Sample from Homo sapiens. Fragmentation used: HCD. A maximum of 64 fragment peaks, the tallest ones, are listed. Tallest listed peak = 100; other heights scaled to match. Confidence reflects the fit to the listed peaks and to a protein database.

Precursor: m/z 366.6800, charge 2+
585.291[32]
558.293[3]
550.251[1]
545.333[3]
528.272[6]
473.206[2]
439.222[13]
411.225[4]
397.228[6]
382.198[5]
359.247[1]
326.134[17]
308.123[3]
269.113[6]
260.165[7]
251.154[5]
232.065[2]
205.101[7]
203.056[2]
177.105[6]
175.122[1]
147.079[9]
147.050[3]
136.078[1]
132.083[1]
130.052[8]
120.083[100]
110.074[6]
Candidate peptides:
1. FGMHLQ - fairly high, 90%
Formula: C33H49N9O8S
Theoretical neutral mass: 731.3425 Da
Species: Homo sapiens
Stretches of unproven order: none
What each peak is:
mz,ion
110.07,imm H
120.08,imm F
130.05,y1-NH3
147.08,y1
177.11,a2
205.10,b2
251.15,int(HL)
260.17,y2
269.11,int(MH)
326.13,int(GMH)
382.20,int(MHL)
397.23,y3
439.22,int(GMHL)
473.21,b4
528.27,y4
585.29,y5